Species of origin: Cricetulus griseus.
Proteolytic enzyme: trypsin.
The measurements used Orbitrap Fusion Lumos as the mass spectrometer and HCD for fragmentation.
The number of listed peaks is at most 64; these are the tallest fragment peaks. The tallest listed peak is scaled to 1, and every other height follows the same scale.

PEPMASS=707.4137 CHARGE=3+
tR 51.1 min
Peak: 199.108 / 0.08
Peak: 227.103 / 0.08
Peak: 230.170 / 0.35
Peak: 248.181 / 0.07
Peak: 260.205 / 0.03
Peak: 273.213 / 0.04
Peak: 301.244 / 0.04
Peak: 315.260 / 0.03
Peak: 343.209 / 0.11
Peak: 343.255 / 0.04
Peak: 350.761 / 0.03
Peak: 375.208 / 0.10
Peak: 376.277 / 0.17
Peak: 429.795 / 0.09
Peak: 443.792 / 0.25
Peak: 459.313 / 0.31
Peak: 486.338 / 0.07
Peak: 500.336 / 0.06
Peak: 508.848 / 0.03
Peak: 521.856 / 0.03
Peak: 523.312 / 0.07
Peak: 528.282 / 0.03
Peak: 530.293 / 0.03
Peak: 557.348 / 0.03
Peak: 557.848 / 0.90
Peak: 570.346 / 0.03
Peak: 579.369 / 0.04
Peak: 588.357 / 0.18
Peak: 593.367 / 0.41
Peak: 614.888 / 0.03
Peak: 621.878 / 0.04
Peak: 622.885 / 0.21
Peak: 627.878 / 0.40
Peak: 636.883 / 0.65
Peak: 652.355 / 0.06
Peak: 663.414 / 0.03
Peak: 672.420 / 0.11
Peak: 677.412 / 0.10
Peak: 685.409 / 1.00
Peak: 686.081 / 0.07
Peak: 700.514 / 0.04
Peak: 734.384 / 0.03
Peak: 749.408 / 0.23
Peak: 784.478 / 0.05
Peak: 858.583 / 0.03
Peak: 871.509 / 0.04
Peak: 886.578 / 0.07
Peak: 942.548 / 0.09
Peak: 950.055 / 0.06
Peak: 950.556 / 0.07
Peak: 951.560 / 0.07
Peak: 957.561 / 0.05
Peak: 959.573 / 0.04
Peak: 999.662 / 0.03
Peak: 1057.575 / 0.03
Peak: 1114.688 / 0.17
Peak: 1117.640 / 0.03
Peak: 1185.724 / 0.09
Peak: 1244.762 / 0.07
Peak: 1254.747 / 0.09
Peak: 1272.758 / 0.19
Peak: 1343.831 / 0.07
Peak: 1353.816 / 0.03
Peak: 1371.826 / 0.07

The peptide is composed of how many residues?
13 amino acid residues.

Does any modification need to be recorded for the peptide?
Yes, record a TMT 6/10/11-plex tag on the N-terminus, a TMT 6/10/11-plex tag on K2, oxidation on M12 and a TMT 6/10/11-plex tag on K13.

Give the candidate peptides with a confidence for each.
[+229.1629]-LK[+229.1629]GEIDASVPEM[+15.9949]K[+229.1629] 99%

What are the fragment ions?
| m/z | ion |
|---|---|
| 199.108 | internal PE-CO |
| 227.103 | internal PE |
| 230.170 | intact tag |
| 315.260 | a(1) |
| 343.209 | y(4)-CH4SO++ |
| 343.255 | b(1) |
| 350.761 | b(2)++ |
| 375.208 | y(4)++ |
| 376.277 | y(1) |
| 443.792 | b(4)++ |
| 459.313 | y(2)-CH4SO |
| 500.336 | b(5)++ |
| 523.312 | y(2) |
| 557.848 | b(6)++ |
| 588.357 | y(3)-CH4SO |
| 593.367 | b(7)++ |
| 627.878 | b(8)-H2O++ |
| 636.883 | b(8)++ |
| 652.355 | y(3) |
| 677.412 | b(9)-H2O++ |
| 685.409 | y(4)-CH4SO |
| 686.081 | p-CH4SO+++ |
| 700.514 | b(2) |
| 749.408 | y(4) |
| 784.478 | y(5)-CH4SO |
| 858.583 | a(4) |
| 871.509 | y(6)-CH4SO |
| 886.578 | b(4) |
| 942.548 | y(7)-CH4SO |
| 999.662 | b(5) |
| 1057.575 | y(8)-CH4SO |
| 1114.688 | b(6) |
| 1185.724 | b(7) |
| 1244.762 | a(8) |
| 1254.747 | b(8)-H2O |
| 1272.758 | b(8) |
| 1343.831 | a(9) |
| 1353.816 | b(9)-H2O |
| 1371.826 | b(9) |

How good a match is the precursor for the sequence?
m/z calculated: 707.4129. Resulting error: +1.2 ppm.

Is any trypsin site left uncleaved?
No cut occurred after K2, so the count is 1.